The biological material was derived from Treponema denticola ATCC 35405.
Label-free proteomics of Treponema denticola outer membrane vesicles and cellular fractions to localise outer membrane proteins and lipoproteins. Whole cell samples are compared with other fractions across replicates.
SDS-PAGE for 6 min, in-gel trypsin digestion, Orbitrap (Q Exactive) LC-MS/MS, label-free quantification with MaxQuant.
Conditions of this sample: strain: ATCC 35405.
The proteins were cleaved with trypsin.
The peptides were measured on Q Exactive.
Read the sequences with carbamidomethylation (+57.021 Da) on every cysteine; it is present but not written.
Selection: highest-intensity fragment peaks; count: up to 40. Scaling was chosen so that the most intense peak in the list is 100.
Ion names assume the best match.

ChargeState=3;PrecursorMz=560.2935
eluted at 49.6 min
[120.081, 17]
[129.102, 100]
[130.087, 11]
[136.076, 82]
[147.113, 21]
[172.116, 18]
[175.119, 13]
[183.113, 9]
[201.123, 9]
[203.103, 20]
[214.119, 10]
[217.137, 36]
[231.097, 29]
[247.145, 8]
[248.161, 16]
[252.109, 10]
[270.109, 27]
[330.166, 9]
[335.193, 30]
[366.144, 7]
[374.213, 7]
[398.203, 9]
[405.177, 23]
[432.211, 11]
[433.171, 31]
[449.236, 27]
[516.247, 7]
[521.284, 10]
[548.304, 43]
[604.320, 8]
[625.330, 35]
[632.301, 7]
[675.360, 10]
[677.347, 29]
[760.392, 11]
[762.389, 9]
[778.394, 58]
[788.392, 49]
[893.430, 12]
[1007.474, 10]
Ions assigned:
147.113,y1 +K
248.161,y2 +T
335.193,y3 +S
449.236,y4 +N
548.304,y5 +V
677.347,y6 +E
778.394,y7 +T
625.330,b7
788.392,b8 +Y
129.102,y1-H2O
130.087,y1-NH3
432.211,y4-NH3
247.145,b6-NH3++
203.103,int. TE-CO
214.119,int. VN
231.097,int. TE
270.109,int. PGD
330.166,int. TEV
398.203,int. KPGD
433.171,int. PGDY
136.076,immonium Y
Possible sequences:
1. GGIKPGDYITEVNSTK | 99%
Modified residues: none | Elemental formula: C73H119N19O26 | Matched intensity: 74% | Bond coverage: 9 of 15 | From protein: Trypsin domain/PDZ domain protein (TDE_2300, Q73KB9) | Position in protein: 336-351 | Organism: Treponema denticola | Measured neutral mass: 1677.859 Da